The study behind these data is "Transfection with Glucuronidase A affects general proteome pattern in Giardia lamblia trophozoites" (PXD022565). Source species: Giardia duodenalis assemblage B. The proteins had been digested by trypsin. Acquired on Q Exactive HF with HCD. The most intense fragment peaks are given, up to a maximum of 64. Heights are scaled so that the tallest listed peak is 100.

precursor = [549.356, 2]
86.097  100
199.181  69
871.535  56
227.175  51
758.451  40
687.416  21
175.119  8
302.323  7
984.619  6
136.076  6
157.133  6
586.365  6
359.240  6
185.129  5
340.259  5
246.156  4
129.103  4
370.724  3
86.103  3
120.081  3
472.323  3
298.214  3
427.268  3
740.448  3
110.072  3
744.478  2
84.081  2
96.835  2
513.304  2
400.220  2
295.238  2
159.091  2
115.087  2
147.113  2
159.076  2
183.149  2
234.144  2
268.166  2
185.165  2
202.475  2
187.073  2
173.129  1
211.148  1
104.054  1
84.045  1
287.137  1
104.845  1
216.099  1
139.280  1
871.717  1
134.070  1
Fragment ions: 86.097 -> imm. L/I, 199.181 -> a2, 871.535 -> y8, 227.175 -> b2, 758.451 -> y7, 687.416 -> y6, 175.119 -> y1, 984.619 -> y9, 157.133 -> internal IA-CO, 586.365 -> y5, 359.240 -> y3, 185.129 -> internal IA, 340.259 -> b3, 246.156 -> y2, 370.724 -> y7-H2O++, 472.323 -> y4, 298.214 -> internal LIA, 427.268 -> y8-H2O++, 400.220 -> internal IATN, 287.137 -> internal ATN, 216.099 -> internal TN
Match: ILIATNIIAR (almost certain, 99%)
Formula: C50H92N14O13; Matched intensity: 86%; Bond coverage: 9 of 9; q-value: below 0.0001; Organism: Giardia duodenalis; Observed mass: 1096.697 Da